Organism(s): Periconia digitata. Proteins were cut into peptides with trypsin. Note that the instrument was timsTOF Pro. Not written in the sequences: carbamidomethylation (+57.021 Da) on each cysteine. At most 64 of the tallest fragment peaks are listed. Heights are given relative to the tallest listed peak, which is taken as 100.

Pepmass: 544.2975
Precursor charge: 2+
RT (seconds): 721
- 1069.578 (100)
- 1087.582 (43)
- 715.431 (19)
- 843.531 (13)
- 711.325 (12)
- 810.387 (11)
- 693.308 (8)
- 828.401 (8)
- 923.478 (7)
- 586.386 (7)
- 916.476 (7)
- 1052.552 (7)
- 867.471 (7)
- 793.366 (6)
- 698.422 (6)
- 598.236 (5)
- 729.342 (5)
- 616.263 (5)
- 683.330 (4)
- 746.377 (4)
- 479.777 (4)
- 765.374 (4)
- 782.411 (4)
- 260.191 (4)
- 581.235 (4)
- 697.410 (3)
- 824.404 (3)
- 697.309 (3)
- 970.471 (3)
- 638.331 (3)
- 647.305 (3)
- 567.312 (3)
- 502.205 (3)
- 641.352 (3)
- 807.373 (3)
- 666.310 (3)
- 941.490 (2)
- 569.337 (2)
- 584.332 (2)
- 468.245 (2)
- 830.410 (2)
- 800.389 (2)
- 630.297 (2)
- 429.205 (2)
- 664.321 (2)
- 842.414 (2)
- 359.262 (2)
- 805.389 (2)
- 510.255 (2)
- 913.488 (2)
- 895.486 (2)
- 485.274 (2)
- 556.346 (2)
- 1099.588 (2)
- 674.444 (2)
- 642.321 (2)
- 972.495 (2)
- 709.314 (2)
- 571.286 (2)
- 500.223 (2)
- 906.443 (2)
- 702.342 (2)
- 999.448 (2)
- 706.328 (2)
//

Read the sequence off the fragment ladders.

From precursor m/z 544.2975 and charge 2+, the neutral mass comes to 1086.580 Da.

y series from the C-terminal end, starting value H2O + H+ (19.018):
y2 260.191: +241.173 = a mass that would fit K + L/I
y3 359.262: +99.071 = V
y5 586.386: +227.124 = a mass that would fit A + R, or L/I + N, or Q + V
y6 715.431: +129.045 = E
y7 843.531: +128.100 = K
Final y -> MH+: 244.06 = a mass that would fit D + E

b series, N-terminal end first, starting from the mass of a proton (1.007):
b ion 502.205: +501.198 = unidentified residues
b ion 616.263: +114.058 = N
b ion 729.342: +113.079 = L/I
b ion 828.401: +99.059 = V
b ion 941.490: +113.089 = L/I
From the final b ion to the whole peptide (MH+ minus water): 128.09 = K

Combined: <244.06>KENLVLK. These steps give only the mass of each gap. Read L as L or I.

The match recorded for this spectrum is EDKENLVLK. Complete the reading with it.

244.06 Da is ED, whose residues add up to 244.070.
Its calculated mass is 1086.592 Da, and the precursor gives 1086.580.

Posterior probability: 0.99
Annotation:
m/z 715.431: y6+
m/z 843.531: y7+
m/z 711.325: b6-H2O+
m/z 810.387: b7-H2O+
m/z 828.401: b7+
m/z 923.478: b8-H2O+
m/z 586.386: y5+
m/z 598.236: b5-H2O+
m/z 729.342: b6+
m/z 616.263: b5+
m/z 479.777: y8++
m/z 260.191: y2+
m/z 697.410: y6-H2O+
m/z 502.205: b4+
m/z 941.490: b8+
m/z 359.262: y3+
m/z 913.488: a8+